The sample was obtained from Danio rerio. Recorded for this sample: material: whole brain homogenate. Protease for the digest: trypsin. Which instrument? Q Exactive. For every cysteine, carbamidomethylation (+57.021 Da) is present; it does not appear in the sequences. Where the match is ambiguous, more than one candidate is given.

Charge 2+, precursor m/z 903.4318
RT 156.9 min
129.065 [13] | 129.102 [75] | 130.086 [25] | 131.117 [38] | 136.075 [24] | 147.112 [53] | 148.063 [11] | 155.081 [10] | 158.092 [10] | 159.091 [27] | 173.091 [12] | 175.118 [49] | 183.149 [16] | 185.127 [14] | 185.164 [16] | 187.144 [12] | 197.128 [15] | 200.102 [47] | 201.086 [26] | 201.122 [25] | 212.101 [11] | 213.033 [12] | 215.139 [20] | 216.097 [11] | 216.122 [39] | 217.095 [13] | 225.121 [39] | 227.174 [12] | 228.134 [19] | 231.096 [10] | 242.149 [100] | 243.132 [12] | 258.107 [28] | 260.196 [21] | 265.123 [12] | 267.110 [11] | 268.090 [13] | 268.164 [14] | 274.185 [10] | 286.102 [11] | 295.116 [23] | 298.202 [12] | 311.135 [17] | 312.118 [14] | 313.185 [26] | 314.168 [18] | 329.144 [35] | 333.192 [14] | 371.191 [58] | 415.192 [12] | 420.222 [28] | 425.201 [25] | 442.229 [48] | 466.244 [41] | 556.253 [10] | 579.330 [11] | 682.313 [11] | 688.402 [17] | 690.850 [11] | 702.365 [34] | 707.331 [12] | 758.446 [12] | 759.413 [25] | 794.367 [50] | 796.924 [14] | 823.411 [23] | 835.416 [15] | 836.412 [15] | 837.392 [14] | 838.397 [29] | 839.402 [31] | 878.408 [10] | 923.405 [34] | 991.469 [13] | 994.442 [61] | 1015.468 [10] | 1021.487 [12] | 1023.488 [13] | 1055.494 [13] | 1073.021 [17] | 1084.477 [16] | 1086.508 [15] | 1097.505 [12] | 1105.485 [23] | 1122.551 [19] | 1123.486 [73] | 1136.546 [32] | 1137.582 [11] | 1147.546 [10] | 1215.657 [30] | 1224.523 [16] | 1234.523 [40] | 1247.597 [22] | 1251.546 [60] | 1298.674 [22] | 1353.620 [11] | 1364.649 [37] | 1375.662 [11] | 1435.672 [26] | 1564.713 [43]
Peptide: LQEALQEAESSAESWK
Match probability: 0.99
Mods: none; Bonds covered: 12 of 15; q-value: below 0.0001; Taxon: Danio rerio; Order taken from the database: L1-Q2, S11-E13
What each peak is:
129.102: y1-H2O
130.086: y1-NH3
147.112: y1
159.091: imm. W
225.121: b2-NH3
242.149: b2
311.135: int. QEA-H2O
313.185: int. ALQ
314.168: int. EAL
329.144: int. QEA
333.192: y2
371.191: b3
420.222: y3
425.201: b4-NH3
442.229: b4
707.331: y6
794.367: y7
923.405: y8
994.442: y9
1105.485: y10-H2O
1123.486: y10
1234.523: y11-NH3
1251.546: y11
1435.672: y13
1564.713: y14